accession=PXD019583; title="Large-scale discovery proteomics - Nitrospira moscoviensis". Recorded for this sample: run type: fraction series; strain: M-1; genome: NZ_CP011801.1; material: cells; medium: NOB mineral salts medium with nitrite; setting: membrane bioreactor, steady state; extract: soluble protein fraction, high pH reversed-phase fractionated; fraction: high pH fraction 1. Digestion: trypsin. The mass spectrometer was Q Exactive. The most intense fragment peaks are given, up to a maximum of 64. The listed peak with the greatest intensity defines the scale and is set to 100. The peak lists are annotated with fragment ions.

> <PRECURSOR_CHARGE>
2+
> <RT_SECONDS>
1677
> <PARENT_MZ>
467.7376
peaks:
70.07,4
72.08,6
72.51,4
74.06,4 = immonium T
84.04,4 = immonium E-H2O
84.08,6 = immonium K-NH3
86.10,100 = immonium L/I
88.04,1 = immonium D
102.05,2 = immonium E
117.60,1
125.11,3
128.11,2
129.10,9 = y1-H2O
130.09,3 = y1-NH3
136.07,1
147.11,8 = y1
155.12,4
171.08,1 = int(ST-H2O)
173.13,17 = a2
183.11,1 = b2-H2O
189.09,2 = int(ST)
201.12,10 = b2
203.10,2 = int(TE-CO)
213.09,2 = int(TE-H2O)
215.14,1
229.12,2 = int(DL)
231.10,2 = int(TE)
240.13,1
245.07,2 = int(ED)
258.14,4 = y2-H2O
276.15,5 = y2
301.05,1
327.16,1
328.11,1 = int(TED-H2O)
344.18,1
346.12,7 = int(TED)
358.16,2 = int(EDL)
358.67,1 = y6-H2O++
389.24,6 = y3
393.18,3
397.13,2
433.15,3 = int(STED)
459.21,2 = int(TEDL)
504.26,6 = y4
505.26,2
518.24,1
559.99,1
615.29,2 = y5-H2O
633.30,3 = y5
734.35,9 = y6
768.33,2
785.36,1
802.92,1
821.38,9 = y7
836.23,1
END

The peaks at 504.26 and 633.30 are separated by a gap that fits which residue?
Difference 129.04, in line with glutamate (E) (residue mass 129.04).

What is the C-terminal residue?
Lysine, i.e. K.

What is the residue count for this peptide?
Number of residues: 8.

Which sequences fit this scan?
LSTEDLEK (near certain, 99%)

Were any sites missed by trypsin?
No site was missed.

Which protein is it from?
DNA mismatch repair protein MutL (mutL, A0A0K2GGW3), residues 579 to 586.

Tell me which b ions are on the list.
b2.

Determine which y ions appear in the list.
y1, y2, y3, y4, y5, y6 and y7.